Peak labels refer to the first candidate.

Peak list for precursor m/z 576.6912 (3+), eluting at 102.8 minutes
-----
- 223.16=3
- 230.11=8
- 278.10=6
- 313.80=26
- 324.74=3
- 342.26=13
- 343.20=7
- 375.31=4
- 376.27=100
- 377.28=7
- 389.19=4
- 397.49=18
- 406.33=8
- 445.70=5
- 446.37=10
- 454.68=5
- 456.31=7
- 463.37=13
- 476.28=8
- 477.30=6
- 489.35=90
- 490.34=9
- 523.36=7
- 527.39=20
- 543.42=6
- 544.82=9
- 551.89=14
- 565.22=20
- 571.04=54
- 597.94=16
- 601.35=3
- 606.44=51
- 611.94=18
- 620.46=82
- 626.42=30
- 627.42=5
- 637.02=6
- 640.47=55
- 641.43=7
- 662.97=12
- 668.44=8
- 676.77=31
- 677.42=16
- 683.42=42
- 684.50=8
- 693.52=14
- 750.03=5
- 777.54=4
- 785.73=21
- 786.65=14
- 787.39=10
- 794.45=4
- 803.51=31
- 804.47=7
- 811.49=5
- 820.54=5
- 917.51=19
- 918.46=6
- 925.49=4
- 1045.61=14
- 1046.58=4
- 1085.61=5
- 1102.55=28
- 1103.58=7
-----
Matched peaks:
376.27  y1
489.35  y2
626.42  y3
313.80  y3^2
683.42  y4
342.26  y4^2
811.49  y5
406.33  y5^2
925.49  y6
463.37  y6^2
544.82  y7^2
601.35  y8^2
637.02  y9^2
693.52  y10^2
456.31  b2
527.39  b3
640.47  b4
803.51  b5
917.51  b6
1045.61  b7
523.36  b7^2
1102.55  b8
551.89  b8^2
620.46  b9^2
676.77  b10^2
794.45  y5-17
1085.61  b8-17
571.04  prec-18^3
377.28  y1 13C
490.34  y2 13C
627.42  y3 13C
641.43  b4 13C
684.50  y4 13C
804.47  b5 13C
918.46  b6 13C
1046.58  b7 13C
1103.58  b8 13C
Assignment: [+229.1629]-LLALYNQGHIK[+229.1629]
Est. probability: 0.99
Chemical formula: C75[13C]8H136N18[15N]2O19; Explained intensity: 73%; Backbone bonds with an ion: 10 of 10; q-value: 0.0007; From protein: Synaptic vesicle membrane protein VAT-1 homolog (VAT1, Q99536); Position in protein: 345-355; Species: Homo sapiens; Precursor neutral mass: 1727.052 Da; Residues the ladder does not order: none

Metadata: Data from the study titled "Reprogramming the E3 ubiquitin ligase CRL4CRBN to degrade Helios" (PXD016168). Organism of origin: Homo sapiens. Experimental condition: run type: fraction series; strain: Jurkat; material: cells; health: T-cell acute lymphoblastic leukemia cell line; time: 4 hours; tmt channels: vehicle (DMSO) x3, ALV1 1 µM, ALV2 1 µM; fraction: 6. Cleaved with trypsin. Setup: Orbitrap Fusion Lumos, CID. MS2 resolution: low (0.5 m/z tolerance).